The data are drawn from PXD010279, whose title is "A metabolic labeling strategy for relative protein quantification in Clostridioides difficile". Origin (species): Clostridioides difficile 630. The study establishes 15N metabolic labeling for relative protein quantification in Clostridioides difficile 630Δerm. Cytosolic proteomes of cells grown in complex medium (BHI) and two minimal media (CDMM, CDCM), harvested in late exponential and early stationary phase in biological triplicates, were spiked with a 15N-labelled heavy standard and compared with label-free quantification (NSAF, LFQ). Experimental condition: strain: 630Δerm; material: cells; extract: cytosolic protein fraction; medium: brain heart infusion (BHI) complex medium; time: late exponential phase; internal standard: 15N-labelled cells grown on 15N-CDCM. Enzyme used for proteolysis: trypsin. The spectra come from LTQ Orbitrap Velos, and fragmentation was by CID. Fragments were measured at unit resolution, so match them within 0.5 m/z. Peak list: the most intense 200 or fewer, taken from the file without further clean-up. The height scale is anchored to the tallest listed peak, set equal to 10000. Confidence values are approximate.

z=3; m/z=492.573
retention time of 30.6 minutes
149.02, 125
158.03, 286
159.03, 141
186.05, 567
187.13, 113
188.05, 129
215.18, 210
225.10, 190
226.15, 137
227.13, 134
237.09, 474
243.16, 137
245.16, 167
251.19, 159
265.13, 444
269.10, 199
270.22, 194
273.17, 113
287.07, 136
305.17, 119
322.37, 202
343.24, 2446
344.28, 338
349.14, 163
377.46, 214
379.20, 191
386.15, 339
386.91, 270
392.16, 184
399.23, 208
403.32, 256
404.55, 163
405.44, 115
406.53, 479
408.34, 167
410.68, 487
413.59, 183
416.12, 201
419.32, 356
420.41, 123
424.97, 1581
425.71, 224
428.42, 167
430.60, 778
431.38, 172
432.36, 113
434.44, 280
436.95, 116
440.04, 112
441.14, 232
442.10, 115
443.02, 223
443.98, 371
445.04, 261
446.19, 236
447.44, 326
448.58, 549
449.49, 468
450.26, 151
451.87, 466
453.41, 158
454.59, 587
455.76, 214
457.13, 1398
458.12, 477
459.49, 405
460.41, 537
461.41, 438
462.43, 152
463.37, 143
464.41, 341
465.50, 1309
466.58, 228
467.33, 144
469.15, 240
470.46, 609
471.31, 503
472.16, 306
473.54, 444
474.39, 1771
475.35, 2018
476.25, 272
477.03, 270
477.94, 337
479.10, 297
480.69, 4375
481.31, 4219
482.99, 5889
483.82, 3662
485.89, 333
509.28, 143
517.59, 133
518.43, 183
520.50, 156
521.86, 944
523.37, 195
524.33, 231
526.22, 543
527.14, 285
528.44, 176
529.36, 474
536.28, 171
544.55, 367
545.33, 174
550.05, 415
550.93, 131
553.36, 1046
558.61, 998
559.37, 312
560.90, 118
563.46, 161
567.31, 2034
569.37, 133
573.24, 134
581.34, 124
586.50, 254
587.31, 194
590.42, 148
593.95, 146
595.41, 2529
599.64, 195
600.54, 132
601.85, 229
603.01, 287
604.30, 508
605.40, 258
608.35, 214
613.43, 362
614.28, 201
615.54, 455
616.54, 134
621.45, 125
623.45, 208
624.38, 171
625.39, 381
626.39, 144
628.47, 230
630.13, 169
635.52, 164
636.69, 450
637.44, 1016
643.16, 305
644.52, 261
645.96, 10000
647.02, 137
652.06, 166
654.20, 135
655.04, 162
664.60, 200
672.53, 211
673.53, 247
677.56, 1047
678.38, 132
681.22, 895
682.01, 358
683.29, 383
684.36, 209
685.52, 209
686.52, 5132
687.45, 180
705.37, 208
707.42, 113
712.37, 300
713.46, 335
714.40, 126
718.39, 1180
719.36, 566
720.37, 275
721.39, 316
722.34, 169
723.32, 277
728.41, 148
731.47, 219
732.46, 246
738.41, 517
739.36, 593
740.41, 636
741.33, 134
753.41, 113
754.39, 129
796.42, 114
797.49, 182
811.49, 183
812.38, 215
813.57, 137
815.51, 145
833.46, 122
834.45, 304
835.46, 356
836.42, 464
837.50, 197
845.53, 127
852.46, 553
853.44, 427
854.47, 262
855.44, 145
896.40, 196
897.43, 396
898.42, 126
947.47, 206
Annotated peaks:
y(11)^2+	645.96
y(10)^2+	595.41
y(3)	343.24
b(10)^2+	567.31
b(9)^2+	474.39
b(9)-H2O^2+	465.50
b(10)-H2O^2+ or b(10)-NH3^2+	558.61
y(9)^2+	521.86
y(12)^2+	681.22
b(2)	186.05
y(4)	529.36
b(7)	705.37
b(9)	947.47
Match: NATM(ox)GVDKNWPAR
Match probability: 99%
Calculated monoisotopic mass: 1474.6987 Da | Matched intensity: 24% | Bonds covered: 7 of 12 | Residues the ladder does not order: G5-D7, K8-N9, P11-R13